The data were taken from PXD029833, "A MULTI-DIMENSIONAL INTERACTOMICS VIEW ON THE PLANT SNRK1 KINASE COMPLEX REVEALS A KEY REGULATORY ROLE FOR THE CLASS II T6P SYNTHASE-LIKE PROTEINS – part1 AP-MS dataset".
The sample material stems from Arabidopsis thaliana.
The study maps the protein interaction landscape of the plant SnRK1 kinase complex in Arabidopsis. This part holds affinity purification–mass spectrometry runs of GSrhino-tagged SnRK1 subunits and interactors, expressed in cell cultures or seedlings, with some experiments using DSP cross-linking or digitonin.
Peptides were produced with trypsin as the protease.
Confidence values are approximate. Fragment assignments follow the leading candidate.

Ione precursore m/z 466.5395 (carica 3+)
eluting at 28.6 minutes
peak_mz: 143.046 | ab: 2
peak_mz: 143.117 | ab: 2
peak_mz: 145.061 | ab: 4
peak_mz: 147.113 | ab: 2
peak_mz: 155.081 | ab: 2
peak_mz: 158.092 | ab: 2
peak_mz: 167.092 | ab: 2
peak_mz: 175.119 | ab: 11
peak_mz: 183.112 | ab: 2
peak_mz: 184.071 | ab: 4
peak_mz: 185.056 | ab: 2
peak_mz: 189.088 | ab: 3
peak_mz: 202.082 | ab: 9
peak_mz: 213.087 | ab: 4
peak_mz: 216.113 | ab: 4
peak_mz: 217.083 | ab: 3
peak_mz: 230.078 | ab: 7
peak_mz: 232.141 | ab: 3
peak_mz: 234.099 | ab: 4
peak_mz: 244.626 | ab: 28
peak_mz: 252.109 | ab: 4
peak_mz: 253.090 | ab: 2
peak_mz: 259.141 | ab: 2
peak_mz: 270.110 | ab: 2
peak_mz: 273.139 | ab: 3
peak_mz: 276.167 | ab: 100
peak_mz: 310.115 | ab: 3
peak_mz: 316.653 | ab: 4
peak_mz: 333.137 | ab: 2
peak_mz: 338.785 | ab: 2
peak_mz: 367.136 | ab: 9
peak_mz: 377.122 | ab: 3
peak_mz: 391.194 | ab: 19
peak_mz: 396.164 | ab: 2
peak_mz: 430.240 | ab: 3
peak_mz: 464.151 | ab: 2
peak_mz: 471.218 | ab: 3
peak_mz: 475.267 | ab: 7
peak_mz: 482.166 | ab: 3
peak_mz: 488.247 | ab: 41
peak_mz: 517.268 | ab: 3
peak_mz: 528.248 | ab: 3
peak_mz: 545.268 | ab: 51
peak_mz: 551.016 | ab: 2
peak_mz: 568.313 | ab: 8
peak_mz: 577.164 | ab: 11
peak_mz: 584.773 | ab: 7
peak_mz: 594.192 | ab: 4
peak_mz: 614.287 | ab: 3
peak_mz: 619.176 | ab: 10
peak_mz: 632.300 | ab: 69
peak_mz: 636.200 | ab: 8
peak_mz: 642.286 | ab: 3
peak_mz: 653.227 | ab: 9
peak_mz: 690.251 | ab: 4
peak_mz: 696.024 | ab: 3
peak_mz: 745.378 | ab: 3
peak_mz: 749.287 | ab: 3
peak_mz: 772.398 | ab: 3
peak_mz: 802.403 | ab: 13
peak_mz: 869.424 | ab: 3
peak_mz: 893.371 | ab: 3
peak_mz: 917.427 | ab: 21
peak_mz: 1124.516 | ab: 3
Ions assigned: y1 = 175.119 | y2 = 276.167 | y3 = 391.194 | y4 = 488.247 | y4++ = 244.626 | y5 = 545.268 | y5++ = 273.139 | y6 = 632.300 | y6++ = 316.653 | y7 = 745.378 | y8 = 802.403 | y9 = 917.427 | y12++ = 584.773 | y13++ = 642.286 | b2 = 230.078 | b7 = 653.227 | y1-NH3 = 158.092 | y2-NH3 = 259.141 | y4-NH3 = 471.218 | y5-NH3 = 528.248 | y6-H2O = 614.287 | b5-NH3 = 464.151 | b7-NH3 = 636.200 | b8-NH3 = 749.287 | a2 = 202.082 | int(SG) = 145.061 | int(GP) = 155.081 | int(DT-CO) = 189.088 | int(PD) = 213.087 | int(DT) = 217.083 | int(GGH) = 252.109 | int(GPD) = 270.110 | int(GHN[Deamidated]) = 310.115 | int(DGGH) = 367.136
Best match: NDGGHN[Deamidated]GISGPDTR (confident)
Precursor error: -0.0 ppm
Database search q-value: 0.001
Order not fixed by the main ion series: G3-H5